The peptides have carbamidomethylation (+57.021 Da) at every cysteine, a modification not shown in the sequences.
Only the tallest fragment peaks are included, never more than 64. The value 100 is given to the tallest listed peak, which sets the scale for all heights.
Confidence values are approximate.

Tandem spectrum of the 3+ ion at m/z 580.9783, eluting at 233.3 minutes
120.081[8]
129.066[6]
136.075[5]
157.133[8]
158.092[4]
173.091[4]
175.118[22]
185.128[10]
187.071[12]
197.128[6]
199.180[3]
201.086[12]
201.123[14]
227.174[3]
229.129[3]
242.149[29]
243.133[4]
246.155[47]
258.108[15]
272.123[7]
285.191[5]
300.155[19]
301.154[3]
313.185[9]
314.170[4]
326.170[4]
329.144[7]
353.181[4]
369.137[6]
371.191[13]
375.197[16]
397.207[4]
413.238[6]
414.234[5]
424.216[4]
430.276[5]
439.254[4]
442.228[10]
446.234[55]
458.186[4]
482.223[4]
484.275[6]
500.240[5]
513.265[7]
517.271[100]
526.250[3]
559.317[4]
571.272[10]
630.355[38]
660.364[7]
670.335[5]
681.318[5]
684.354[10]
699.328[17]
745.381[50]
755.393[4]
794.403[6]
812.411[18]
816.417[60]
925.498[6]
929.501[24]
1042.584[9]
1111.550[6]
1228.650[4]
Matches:
1. GAIAEAGELLADIAAEAR [confident]
Mods: none | Monoisotopic mass: 1739.9054 Da | Bond coverage: 15 of 17 | Order taken from the database: G1-A2, G7-E8
Marked peaks: 517.271 is y(5); 816.417 is y(8); 446.234 is y(4); 745.381 is y(7); 246.155 is y(2); 630.355 is y(6); 242.149 is b(3); 929.501 is y(9); 175.118 is y(1); 300.155 is internal GEL; 812.411 is b(9); 699.328 is b(8); 375.197 is y(3); 258.108 is internal EAG; 371.191 is internal AGEL; 187.071 is internal GE; 201.086 is internal AE; 185.128 is internal AI; 442.228 is b(5); 313.185 is b(4); 1042.584 is y(10); 157.133 is internal AI-CO; 329.144 is internal AEAG; 272.123 is internal AEA; 513.265 is b(6); 129.066 is b(2); 413.238 is internal GELL; 925.498 is b(10); 794.403 is b(9)-H2O; 1111.550 is b(12); 414.234 is a(5); 500.240 is y(5)-NH3; 285.191 is a(4); 681.318 is b(8)-H2O; 424.216 is b(5)-H2O; 243.133 is internal EL; 1228.650 is y(12); 173.091 is internal AE-CO; 314.170 is internal IAE; 158.092 is y(1)-NH3; 199.180 is internal LL-CO; 229.129 is y(2)-NH3; 227.174 is internal LL

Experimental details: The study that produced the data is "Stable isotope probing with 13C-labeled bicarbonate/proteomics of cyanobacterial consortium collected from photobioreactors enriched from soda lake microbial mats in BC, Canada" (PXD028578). The sample under study is from Phormidium sp. OSCR. Recorded for this sample: material: cell pellet; treatment: 13C-bicarbonate (2% 13C); setting: stirred photobioreactor, 16:8 h light:dark. Protease: trypsin. The instrument was Q Exactive, and the fragmentation method was HCD.